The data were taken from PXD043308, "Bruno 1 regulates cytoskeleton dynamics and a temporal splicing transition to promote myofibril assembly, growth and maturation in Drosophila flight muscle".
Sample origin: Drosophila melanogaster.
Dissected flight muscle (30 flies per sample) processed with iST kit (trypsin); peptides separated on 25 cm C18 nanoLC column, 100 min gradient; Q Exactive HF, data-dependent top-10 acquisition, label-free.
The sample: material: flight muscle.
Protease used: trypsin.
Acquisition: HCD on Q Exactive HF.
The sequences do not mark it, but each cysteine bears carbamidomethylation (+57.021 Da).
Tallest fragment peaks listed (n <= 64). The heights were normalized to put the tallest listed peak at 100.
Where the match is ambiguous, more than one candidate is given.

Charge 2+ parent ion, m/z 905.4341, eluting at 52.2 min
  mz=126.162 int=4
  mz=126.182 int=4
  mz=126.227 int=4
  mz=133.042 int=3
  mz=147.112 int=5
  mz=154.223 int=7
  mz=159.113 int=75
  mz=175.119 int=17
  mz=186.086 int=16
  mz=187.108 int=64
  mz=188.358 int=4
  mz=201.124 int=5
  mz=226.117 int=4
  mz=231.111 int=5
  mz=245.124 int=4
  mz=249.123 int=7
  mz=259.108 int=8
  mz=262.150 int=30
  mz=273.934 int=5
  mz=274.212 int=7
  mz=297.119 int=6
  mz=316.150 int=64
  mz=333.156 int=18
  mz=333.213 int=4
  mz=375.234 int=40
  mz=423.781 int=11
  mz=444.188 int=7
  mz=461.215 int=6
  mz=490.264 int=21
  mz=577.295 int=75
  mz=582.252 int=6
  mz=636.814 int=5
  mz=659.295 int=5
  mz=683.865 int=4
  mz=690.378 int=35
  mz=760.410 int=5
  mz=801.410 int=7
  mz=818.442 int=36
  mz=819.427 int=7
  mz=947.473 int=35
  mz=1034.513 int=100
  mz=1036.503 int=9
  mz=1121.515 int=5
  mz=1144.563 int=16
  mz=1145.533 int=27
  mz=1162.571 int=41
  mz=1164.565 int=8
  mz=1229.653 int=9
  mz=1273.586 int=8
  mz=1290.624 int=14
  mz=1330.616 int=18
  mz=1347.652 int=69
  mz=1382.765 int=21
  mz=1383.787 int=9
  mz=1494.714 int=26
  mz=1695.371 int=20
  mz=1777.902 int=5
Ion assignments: y1 at 175.119, y2 at 262.150, y3 at 375.234, y4 at 490.264, y5 at 577.295, y6 at 690.378, y7 at 818.442, y8 at 947.473, y9 at 1034.513, y10 at 1162.571, y11 at 1290.624, y12 at 1347.652, y13 at 1494.714, b2 at 187.108, b3 at 316.150, y2-NH3 at 245.124, y7-NH3 at 801.410, y10-H2O at 1144.563, y10-NH3 at 1145.533, y11-H2O++ at 636.814, y12-NH3 at 1330.616, a2 at 159.113, internal GQ at 186.086, internal IS at 201.124, internal FGQ at 333.156, internal FGQQ at 461.215
Match: SVEFGQQSEQISDISR 99%
Modified residues: none | Molecular formula: C75H120N22O30 | Precursor mass error: -0.2 ppm | Bonds covered: 14 of 15 | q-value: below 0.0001 | Source protein: Laminin subunit gamma-1 (LanB2, P15215) | Position in protein: 1193-1208 | Organism: Drosophila melanogaster | Observed mass: 1808.854 Da | Stretches of unproven order: S1-V2